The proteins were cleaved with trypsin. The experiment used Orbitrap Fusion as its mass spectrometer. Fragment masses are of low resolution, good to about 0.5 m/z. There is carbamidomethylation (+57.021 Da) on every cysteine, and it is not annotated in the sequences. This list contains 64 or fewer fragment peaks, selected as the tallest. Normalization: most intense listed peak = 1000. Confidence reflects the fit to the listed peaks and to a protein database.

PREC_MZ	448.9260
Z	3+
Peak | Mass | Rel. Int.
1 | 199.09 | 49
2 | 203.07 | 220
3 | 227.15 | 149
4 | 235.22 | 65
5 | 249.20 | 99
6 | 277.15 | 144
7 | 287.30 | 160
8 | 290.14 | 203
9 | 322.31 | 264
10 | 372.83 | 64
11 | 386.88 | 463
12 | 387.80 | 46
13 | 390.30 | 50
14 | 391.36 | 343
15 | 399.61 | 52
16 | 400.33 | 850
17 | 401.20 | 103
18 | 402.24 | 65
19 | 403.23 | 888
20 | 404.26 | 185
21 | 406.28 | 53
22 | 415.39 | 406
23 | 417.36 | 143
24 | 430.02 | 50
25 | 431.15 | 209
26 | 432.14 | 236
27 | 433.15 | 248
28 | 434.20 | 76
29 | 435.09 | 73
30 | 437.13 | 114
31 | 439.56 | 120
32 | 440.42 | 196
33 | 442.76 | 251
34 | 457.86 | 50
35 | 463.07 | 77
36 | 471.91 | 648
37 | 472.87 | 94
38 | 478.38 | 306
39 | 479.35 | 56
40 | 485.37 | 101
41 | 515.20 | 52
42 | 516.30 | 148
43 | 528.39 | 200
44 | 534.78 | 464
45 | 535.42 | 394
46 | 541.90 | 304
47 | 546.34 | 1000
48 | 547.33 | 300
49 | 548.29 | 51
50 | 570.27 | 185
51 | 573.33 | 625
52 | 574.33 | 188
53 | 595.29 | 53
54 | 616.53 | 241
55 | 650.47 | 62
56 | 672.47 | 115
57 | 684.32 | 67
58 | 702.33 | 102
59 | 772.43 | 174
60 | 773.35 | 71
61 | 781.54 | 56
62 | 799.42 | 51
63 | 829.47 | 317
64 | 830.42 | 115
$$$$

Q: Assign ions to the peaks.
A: 290.14 is y2 | 403.23 is y3 | 516.30 is y4 | 573.33 is y5 | 287.30 is y5^2 | 702.33 is y6 | 799.42 is y7 | 400.33 is y7^2 | 433.15 is b3 | 546.34 is b4 | 322.31 is b5^2 | 772.43 is b6 | 386.88 is b6^2 | 829.47 is b7 | 415.39 is b7^2 | 471.91 is b8^2 | 406.28 is b7-18^2 | 528.39 is b9^2 or b4-18 | 404.26 is y3+i | 434.20 is b3+i | 547.33 is b4+i | 574.33 is y5+i | 773.35 is b6+i | 830.42 is b7+i

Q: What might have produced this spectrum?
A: RIYLPEGLLDR, probability 0.99

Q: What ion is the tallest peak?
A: The peak at m/z 546.34 comes from b4, that is, the first 4 residues (RIYL), charge 1+.

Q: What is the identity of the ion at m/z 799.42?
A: The peak at m/z 799.42 is y7: the last 7 residues (PEGLLDR), charge 1+.